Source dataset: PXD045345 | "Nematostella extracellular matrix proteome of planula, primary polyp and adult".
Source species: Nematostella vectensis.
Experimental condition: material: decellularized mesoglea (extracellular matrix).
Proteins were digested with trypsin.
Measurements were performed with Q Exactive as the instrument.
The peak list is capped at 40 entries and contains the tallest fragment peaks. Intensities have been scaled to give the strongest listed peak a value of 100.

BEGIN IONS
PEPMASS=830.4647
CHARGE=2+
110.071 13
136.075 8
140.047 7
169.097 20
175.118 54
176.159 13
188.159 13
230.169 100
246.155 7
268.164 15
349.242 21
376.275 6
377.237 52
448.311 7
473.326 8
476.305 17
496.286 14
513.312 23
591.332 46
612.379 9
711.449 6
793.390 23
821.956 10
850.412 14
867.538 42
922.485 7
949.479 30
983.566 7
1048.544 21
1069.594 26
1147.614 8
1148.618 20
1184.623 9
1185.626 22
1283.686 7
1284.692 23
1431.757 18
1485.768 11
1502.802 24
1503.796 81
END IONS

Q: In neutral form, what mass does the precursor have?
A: (m/z − 1.00728) × 2 = 1658.915 Da.

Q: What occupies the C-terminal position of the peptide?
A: R, that is, arginine.

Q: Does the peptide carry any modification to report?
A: Yes, it carries a TMT 6/10/11-plex tag on the N-terminus.

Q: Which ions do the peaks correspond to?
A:
  169.097 int. PA
  175.118 y_1
  230.169 intact tag
  246.155 y_2
  268.164 int. VPA
  349.242 a_1
  377.237 b_1
  448.311 a_2
  476.305 b_2
  496.286 y_5-NH3
  513.312 y_5
  591.332 b_3
  612.379 y_6
  711.449 y_7
  793.390 b_5
  821.956 precursor-NH3^2+
  850.412 b_6
  867.538 y_9
  949.479 b_7
  1048.544 b_8
  1069.594 y_11
  1147.614 b_9
  1184.623 y_12
  1283.686 y_13

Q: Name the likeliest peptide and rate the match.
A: [TMT6plex]-FVDSDGVVVPAVAR
Reliability: 0.99

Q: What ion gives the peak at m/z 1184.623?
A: m/z 1184.623: y_12, the last 12 residues (DSDGVVVPAVAR), charge 1+.

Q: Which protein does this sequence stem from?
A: UDP-N-acetylglucosamine diphosphorylase (NEMVEDRAFT_v1g85624, A7RL26), residues 438 to 451.

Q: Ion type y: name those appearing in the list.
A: y1, y2, y5, y6, y7, y9, y11, y12 and y13.